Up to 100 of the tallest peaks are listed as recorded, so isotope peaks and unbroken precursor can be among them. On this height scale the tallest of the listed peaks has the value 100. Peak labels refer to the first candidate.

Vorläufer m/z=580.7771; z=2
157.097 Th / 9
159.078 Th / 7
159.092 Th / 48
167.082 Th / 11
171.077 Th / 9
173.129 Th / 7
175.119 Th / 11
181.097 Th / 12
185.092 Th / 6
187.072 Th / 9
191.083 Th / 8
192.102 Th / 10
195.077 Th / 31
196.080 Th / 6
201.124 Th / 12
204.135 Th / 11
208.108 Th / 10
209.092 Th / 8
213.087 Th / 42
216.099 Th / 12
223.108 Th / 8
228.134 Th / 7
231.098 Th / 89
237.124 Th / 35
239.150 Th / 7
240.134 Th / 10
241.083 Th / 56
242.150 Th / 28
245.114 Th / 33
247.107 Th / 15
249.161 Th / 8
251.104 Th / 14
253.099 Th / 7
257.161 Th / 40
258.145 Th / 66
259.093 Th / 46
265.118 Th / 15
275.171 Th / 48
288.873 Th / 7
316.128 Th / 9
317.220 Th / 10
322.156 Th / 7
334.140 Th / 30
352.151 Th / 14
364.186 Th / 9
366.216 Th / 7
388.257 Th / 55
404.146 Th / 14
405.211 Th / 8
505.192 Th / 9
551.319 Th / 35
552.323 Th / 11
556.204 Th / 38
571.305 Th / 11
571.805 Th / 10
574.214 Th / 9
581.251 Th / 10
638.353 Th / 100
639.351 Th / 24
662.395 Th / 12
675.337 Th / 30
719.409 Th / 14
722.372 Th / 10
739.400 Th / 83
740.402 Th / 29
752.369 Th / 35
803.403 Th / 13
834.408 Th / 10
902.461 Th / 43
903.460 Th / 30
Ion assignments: y2 +QK at 275.171, y3 +L at 388.257, y4 +Y at 551.319, y5 +S at 638.353, y6 +T at 739.400, y7 +Y at 902.461, b2 +EE at 259.093, y2-H2O at 257.161, y2-NH3 at 258.145, y6-NH3 at 722.372, b2-H2O at 241.083, b3-H2O at 404.146, b4-H2O at 505.192, a2 at 231.098, int. SY-CO at 223.108, int. YT-CO at 237.124, int. LQ at 242.150, int. YT-H2O at 247.107, int. SY at 251.104, int. YT at 265.118, int. YTS-H2O at 334.140, int. YTS at 352.151, int. SYL at 364.186, int. YLQ at 405.211, y4 M+1 at 552.323, y5 M+1 at 639.351, y6 M+1 at 740.402, y7 M+1 at 903.460
Proposed sequence: EEYTSYLQK (very strong)
PTMs: none; Formula: C52H77N11O19; Precursor error: -0.1 ppm; Explained intensity: 62%; From protein: Arginine biosynthesis bifunctional protein ArgJ, mitochondrial (THAPSDRAFT_2779, B8BVB6); Residues whose order the peaks leave open: Q8-K9

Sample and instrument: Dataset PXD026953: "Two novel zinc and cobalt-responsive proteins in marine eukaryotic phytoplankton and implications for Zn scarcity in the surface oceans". Sample details: organism: Thalassiosira pseudonana; strain: CCMP1335; material: whole cells; treatment: cobalt added (no zinc); time: log phase; medium: EDTA-buffered trace metal seawater medium. Protein cleavage by trypsin. Spectra were acquired on Q Exactive.